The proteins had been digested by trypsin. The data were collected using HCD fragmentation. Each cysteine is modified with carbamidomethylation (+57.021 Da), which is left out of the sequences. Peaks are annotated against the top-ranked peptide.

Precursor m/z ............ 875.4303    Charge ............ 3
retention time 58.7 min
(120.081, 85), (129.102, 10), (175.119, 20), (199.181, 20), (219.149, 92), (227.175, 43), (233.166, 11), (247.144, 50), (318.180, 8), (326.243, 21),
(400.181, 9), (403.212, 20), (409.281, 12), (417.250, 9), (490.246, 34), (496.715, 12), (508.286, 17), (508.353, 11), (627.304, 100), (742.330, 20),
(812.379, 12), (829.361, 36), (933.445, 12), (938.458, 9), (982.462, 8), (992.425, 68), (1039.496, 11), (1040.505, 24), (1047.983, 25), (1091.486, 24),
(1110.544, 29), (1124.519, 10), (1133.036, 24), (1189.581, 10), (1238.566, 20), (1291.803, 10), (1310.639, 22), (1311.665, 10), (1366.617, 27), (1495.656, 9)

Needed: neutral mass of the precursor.
(m/z − 1.00728) × 3 = 2623.269 Da.

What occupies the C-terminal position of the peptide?
Arginine, R.

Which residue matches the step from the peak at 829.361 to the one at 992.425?
Spacing 163.064 -> tyrosine (Y), residue mass 163.063.

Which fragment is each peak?
* 175.119 = y1 +R
* 403.212 = y3 +PM
* 490.246 = y4 +S
* 627.304 = y5 +H
* 742.330 = y6 +D
* 829.361 = y7 +S
* 992.425 = y8 +Y
* 496.715 = y8 2+
* 1091.486 = y9 +V
* 1238.566 = y10 +F
* 1366.617 = y12 +GA
* 1495.656 = y13 +E
* 812.379 = y14 2+ +K
* 933.445 = y16 2+ +LE
* 1047.983 = y18 2+ +ND
* 1133.036 = y20 2+ +GI
* 1189.581 = y21 2+ +I
* 247.144 = b2 +VF
* 417.250 = b4 +IG
* 1124.519 = y20-NH3 2+
* 219.149 = a2
* 318.180 = internal-FIG
* 400.181 = internal-GIND
* 120.081 = F immonium

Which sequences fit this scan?
#1 VFIGINDLEKEGAFVYSDHSPMR: very high, 99%